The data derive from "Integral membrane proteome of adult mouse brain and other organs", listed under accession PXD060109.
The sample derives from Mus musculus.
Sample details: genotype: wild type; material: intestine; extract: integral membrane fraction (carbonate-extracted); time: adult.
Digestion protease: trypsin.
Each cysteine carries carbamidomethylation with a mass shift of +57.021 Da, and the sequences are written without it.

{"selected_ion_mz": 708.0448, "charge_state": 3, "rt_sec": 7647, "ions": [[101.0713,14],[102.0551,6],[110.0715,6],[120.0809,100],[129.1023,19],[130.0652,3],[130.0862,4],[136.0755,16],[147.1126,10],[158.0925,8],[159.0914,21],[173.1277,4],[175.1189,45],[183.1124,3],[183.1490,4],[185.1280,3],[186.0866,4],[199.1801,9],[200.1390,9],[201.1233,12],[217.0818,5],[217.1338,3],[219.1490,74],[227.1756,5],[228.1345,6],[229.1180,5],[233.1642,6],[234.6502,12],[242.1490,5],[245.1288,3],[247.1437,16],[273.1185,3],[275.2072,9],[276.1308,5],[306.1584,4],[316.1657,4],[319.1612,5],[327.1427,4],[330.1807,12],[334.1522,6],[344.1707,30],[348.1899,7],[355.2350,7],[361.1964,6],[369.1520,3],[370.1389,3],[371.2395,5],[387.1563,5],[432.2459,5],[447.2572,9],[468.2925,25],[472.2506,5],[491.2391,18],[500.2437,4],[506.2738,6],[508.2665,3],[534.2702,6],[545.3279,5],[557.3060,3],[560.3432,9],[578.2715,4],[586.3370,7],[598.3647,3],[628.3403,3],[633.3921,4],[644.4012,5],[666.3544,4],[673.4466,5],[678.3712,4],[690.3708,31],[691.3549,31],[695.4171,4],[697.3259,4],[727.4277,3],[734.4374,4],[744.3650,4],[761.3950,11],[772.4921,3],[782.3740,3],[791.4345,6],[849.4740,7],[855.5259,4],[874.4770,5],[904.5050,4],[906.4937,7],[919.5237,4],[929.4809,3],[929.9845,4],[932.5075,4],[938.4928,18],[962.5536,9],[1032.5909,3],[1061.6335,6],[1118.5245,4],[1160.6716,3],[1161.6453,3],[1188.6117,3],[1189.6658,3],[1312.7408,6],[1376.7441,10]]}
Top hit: unidentified